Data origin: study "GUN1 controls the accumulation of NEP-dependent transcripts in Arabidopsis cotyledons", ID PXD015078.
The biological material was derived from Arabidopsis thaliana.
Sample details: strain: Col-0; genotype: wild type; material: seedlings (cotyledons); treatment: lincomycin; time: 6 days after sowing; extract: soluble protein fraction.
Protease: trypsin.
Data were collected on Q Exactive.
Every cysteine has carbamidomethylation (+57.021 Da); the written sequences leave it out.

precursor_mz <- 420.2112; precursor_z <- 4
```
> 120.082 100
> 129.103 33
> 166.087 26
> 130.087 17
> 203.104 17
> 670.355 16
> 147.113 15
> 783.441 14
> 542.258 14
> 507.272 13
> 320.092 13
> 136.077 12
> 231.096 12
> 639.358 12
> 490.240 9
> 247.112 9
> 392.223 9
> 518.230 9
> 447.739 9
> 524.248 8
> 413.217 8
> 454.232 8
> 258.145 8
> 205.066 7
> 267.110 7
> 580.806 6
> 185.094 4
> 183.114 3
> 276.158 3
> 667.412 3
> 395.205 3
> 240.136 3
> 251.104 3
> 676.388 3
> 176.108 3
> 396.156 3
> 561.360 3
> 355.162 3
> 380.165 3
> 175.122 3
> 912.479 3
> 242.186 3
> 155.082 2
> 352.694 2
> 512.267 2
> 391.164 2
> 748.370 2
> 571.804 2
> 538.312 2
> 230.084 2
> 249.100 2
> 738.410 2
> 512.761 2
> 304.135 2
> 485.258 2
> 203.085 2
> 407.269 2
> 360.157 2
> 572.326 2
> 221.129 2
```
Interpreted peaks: 147.113 (y1 +K); 276.158 (y2 +E); 413.217 (y3 +H); 542.258 (y4 +E); 670.355 (y5 +K); 783.441 (y6 +L); 392.223 (y6^2); 912.479 (y7 +E); 507.272 (y8^2 +T); 580.806 (y9^2 +F); 247.112 (b2 +VM[Oxidation]); 304.135 (b3 +G); 518.230 (b5 +DV); 129.103 (y1-H2O); 130.087 (y1-NH3); 258.145 (y2-H2O); 395.205 (y3-H2O); 524.248 (y4-H2O); 447.739 (y7-H2O^2); 571.804 (y9-H2O^2); 183.114 (b2-CH4SO); 240.136 (b3-CH4SO); 355.162 (b4-CH4SO); 454.232 (b5-CH4SO); 205.066 (internal-M[Oxidation]G); 242.186 (internal-LK); 249.100 (internal-EH-H2O); 267.110 (internal-EH); 320.092 (internal-M[Oxidation]GD); 396.156 (internal-EHE); 120.082 (imm F)
Peptide: VM[Oxidation]GDVFTELKEHEK (prob. 99%)
Mods: oxidation on M2 | Formula: C73H116N18O25S | Calculated monoisotopic mass: 1676.8080 Da | Precursor mass error: +4.6 ppm | Bond coverage: 11 of 13 | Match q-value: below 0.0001